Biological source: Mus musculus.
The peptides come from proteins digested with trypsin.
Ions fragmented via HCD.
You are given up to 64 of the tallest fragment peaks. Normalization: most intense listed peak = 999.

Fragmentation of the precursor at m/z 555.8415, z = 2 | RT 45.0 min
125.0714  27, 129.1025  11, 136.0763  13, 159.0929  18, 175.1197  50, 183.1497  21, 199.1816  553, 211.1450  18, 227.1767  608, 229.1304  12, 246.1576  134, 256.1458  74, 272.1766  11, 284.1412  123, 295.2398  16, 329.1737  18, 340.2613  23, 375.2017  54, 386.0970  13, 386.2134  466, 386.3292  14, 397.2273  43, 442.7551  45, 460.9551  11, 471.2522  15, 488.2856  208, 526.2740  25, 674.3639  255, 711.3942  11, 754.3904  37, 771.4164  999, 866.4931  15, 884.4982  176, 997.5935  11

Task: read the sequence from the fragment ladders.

The precursor is at m/z 555.8415, its charge is 2+, and its neutral mass is 1109.668 Da.

We read the y series from the C-terminus, starting from water plus a proton (19.018):
y1 175.1197: +156.1019 = R
y2 246.1576: +71.0379 = A
y3 375.2017: +129.0441 = E
y4 488.2856: +113.0839 = L/I
y5 674.3639: +186.0783 = W
y6 771.4164: +97.0525 = P
y7 884.4982: +113.0818 = L/I
y8 997.5935: +113.0953 = L/I
Delta mass, final y ion to intact peptide (MH+): 113.08 = L/I

From a start of one proton (1.007), the b ions read from the N-terminal end:
b2 227.1767: +226.1694 = maybe L/I + L/I
b3 340.2613: +113.0846 = L/I

The peptide comes out as LLLPWLEAR, calculated mass 1109.660 Da. The masses do not tell L from I, so that choice is not read from the ladders.

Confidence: 99%
Fragment assignments: {"y(1)": 175.12, "y(2)": 246.16, "y(3)": 375.20, "y(4)": 488.29, "y(5)": 674.36, "y(6)": 771.42, "y(6)^2": 386.21, "y(7)": 884.50, "y(7)^2": 442.76, "y(8)": 997.59, "b(2)": 227.18, "b(3)": 340.26, "y(2)-NH3": 229.13, "y(5)-NH3^2": 329.17, "y(6)-NH3": 754.39, "y(7)-H2O": 866.49, "a(2)": 199.18, "int(LP-CO)": 183.15, "int(LP)": 211.15, "int(PW-CO)": 256.15, "int(PW)": 284.14, "int(LPW)": 397.23, "W immonium": 159.09}